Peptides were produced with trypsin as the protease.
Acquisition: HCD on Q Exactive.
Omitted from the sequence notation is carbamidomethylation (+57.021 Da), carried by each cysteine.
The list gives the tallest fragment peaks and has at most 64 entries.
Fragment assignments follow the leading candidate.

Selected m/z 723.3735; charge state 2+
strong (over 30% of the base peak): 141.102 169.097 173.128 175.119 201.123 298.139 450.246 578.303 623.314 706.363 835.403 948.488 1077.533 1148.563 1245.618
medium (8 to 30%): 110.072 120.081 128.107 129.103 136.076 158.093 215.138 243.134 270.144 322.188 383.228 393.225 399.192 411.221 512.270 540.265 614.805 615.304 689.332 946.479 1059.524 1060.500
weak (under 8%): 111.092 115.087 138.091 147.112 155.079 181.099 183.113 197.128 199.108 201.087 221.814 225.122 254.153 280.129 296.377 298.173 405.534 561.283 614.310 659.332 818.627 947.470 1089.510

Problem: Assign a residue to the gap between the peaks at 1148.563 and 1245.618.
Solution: The spacing comes out at 97.055. That corresponds to proline (P), residue mass 97.053.

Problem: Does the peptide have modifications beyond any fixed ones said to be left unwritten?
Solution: The answer is no.

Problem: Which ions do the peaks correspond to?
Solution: y1 at 175.119, y2 at 322.188, y3 at 393.225, y4 at 450.246, y5 at 578.303, y6 at 706.363, y7 at 835.403, y8 at 948.488, y9 at 1077.533, y10 at 1148.563, y11 at 1245.618, y11²⁺ at 623.314, b2 at 201.123, b3 at 298.173, y1-NH3 at 158.093, y5-NH3 at 561.283, y6-NH3 at 689.332, y9-H2O at 1059.524, y9-NH3 at 1060.500, y11-H2O²⁺ at 614.310, y11-NH3²⁺ at 614.805, b2-H2O at 183.113, a2 at 173.128, int. PA-CO at 141.102, int. PA at 169.097, int. TP at 199.108, int. AE at 201.087, int. EL-CO at 215.138, int. EL-H2O at 225.122, int. EL at 243.134, int. TPA at 270.144, int. PAE-H2O at 280.129, int. PAE at 298.139, int. PAEL at 411.221, int. PAELE at 540.265, Imm-F at 120.081, y11-NH3²⁺ iso1 at 615.304

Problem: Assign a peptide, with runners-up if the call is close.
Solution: VTPAELEQQGAFR (confident)

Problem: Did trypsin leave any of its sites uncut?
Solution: No missed sites.

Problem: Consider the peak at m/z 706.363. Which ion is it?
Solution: The peak at m/z 706.363 is the ion y6, which here means the last 6 residues (QQGAFR), charge 1+.

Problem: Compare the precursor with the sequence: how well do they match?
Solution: Calculated m/z 723.3728 implies an error of +1.0 ppm.

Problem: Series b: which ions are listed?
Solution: b2 and b3.